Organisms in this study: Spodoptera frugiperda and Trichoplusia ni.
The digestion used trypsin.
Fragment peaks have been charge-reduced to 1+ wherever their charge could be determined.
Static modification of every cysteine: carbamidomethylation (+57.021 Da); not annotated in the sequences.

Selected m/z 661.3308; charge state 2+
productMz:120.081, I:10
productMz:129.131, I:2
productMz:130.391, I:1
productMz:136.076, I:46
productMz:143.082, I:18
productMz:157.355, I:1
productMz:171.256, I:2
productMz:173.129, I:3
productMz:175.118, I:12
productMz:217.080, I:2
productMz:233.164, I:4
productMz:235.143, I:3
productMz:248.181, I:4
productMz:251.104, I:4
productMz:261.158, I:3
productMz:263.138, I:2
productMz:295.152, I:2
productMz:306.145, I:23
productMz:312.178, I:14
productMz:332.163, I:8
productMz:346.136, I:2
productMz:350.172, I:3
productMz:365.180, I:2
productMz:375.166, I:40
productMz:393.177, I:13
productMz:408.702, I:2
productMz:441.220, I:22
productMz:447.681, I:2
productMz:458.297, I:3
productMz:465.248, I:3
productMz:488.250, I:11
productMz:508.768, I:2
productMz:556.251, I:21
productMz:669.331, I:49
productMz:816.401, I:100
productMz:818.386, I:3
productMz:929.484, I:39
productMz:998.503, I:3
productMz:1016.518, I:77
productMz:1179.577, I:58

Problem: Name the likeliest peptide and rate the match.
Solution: (carb)-VYSLFLDEHR (0.85)

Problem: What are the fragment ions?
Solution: 120.081 [imm F] | 136.076 [imm Y] | 143.082 [b1] | 175.118 [y1] | 233.164 [internal LF-CO] | 251.104 [internal YS] | 261.158 [internal LF] | 295.152 [y2-NH3] | 306.145 [b2] | 312.178 [y2] | 365.180 [a3] | 375.166 [b3-H2O] | 393.177 [b3] | 408.702 [y6++] | 441.220 [y3] | 465.248 [y7++] | 488.250 [b4-H2O] | 556.251 [y4] | 669.331 [y5] | 816.401 [y6] | 929.484 [y7] | 998.503 [y8-H2O] | 1016.518 [y8] | 1179.577 [y9]

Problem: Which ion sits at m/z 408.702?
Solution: The ion y6++ accounts for m/z 408.702: the last 6 residues (FLDEHR), charge 2+.

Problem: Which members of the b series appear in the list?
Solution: b1, b2 and b3.

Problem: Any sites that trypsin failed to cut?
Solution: No site was missed.

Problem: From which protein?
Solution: RuvB-like helicase (LOC118281057, A0A9R0EZE3, Spodoptera frugiperda), residues 428 to 437; number of other genes with the same peptide: 2.